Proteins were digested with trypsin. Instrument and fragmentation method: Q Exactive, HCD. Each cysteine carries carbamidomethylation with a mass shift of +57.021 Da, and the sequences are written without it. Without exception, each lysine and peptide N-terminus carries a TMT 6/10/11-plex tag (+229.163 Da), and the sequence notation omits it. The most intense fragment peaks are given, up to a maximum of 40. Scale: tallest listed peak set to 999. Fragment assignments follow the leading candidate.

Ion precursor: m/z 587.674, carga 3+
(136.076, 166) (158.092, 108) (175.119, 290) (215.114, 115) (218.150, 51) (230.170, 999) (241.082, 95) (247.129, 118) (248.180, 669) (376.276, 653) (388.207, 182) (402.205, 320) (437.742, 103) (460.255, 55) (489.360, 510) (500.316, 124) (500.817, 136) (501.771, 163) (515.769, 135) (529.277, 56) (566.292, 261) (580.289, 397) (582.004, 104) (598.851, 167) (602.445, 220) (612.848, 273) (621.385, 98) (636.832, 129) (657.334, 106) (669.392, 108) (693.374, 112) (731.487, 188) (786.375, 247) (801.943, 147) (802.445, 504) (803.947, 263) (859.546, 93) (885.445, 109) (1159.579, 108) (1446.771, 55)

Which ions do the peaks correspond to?
mz,ion
376.276,y1
489.360,y2
602.445,y3
731.487,y4
859.546,y5
402.205,b4²⁺
515.769,b6²⁺
1159.579,b7
580.289,b7²⁺
636.832,b8²⁺
693.374,b9²⁺
529.277,b2-NH3
657.334,b3-NH3
786.375,b4-NH3
885.445,b5-NH3
582.004,precursor-NH3³⁺
230.170,whole tag

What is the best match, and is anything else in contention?
CRQEVQELLK
ID confidence: 99%

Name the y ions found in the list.
y1, y2, y3, y4 and y5.